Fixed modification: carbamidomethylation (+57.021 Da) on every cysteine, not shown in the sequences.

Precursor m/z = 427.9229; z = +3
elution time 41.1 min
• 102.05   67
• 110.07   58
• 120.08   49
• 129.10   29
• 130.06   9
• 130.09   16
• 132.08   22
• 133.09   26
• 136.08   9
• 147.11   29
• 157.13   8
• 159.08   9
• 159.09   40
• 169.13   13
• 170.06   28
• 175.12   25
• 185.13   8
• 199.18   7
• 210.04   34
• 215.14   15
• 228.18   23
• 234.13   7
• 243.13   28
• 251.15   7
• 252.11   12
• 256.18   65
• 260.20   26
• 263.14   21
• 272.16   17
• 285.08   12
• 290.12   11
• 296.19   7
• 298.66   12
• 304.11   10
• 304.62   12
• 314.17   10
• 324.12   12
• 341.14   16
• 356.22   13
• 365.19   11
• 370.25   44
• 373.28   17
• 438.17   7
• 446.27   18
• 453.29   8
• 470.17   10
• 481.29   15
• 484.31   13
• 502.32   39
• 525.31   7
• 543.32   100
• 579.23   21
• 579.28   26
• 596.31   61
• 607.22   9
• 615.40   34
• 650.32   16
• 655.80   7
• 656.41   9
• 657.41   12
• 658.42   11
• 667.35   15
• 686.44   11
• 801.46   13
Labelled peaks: imm E = 102.05; b2-17(2+) = 120.08; y1-18 = 129.10; y1-17 = 130.09; y1 = 147.11; a2 = 228.18; b2 = 256.18; y2 = 260.20; b5(2+) = 298.66; int AIE = 314.17; int PQD = 341.14; int IEL = 356.22; y3 = 373.28; a4 = 453.29; b4 = 481.29; y4-18 = 484.31; y4 = 502.32; b5-17 = 579.28; b5 = 596.31; y5 = 615.40; b6-17 = 650.32; b6 = 667.35; y6 = 686.44; y7 = 801.46
First choice: RVPQDAIELLK
Confidence: very high, 99%
Other candidates: none
Molecular formula: C57H100N16O17; Calculated mass: 1280.7452 Da; Error: +1.3 ppm; Bonds covered: 8 of 10; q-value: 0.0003

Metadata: Sample species: Actinia fragacea. The proteins underwent trypsin digestion. Spectrometer: Q Exactive HF.